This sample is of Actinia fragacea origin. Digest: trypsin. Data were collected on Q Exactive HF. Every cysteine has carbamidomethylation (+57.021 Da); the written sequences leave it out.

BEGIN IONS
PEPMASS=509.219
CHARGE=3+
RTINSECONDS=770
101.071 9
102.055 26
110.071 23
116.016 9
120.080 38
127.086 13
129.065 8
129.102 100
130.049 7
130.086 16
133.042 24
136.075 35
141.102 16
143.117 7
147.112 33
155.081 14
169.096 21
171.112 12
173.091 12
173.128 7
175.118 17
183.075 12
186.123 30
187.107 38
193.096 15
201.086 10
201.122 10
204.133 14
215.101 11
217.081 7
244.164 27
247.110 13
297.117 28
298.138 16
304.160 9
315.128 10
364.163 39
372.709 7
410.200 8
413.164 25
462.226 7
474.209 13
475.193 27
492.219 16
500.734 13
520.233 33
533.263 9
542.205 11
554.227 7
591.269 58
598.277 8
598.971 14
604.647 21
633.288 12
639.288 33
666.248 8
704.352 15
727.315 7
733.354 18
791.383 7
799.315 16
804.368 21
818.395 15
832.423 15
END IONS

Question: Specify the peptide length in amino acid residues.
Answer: It contains 13 residues.

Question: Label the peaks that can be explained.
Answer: y1 +K 147.112 | y2 +G 204.133 | y3 +C 364.163 | y4 +Q 492.219 | y5 +F 639.288 | y6 +C 799.315 | b2 +GK 186.123 | b6 598.277 | b7 +E 727.315 | y1-H2O 129.102 | y1-NH3 130.086 | y2-NH3 187.107 | y4-H2O 474.209 | y4-NH3 475.193 | b2-NH3 169.096 | int(PAE) 298.138 | int(PAED) 413.164 | int(PAEDE) 542.205 | Imm-Q 101.071 | Imm-E 102.055 | Imm-F 120.080 | Imm-C(cam) 133.042

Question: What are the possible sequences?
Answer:
1) GKPAEDECFQCGK 99%

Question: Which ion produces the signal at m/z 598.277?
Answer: The peak at m/z 598.277 belongs to b6, i.e. the first 6 residues (GKPAED), charge 1+.

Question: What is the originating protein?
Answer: RNA-binding protein lark-like isoform X1 (LOC116299349, A0A6P8I5L5, Actinia tenebrosa), residues 129 to 141.

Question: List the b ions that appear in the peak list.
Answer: b2, b6 and b7.

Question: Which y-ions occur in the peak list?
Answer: y1, y2, y3, y4, y5 and y6.